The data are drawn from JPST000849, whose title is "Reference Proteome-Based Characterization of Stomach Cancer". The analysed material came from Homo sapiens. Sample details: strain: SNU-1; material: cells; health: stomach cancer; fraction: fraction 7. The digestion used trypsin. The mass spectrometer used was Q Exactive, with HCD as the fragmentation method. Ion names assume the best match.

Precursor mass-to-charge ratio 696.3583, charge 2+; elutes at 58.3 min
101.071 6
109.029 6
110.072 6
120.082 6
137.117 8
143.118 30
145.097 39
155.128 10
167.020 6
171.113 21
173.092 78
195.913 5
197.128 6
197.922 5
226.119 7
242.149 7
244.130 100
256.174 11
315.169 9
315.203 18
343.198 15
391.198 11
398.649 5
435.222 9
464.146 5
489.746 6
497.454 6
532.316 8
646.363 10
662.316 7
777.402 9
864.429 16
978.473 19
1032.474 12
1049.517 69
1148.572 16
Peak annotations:
155.128: y1
256.174: y2
532.316: y4
646.363: y5
777.402: y6
864.429: y7
978.473: y8
489.746: y8 2+
1049.517: y9
1148.572: y10
173.092: b2
244.130: b3
343.198: b4
137.117: y1-H2O
1032.474: y9-NH3
226.119: b3-H2O
145.097: a2
315.203: a4
143.118: int AV-CO
171.113: int AV
242.149: int AAV
391.198: int NYL
Ranked matches:
1. TAAVANSMNYLTK[Label:13C(6)15N(2)], probability 0.99
Molecular formula: C53[13C]6H98N14[15N]2O20S | Share of listed intensity explained: 85% | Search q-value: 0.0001 | Organism: Homo sapiens | Measured neutral mass: 1390.702 Da | Order not shown by the fragments: T1-A2, Y10-L11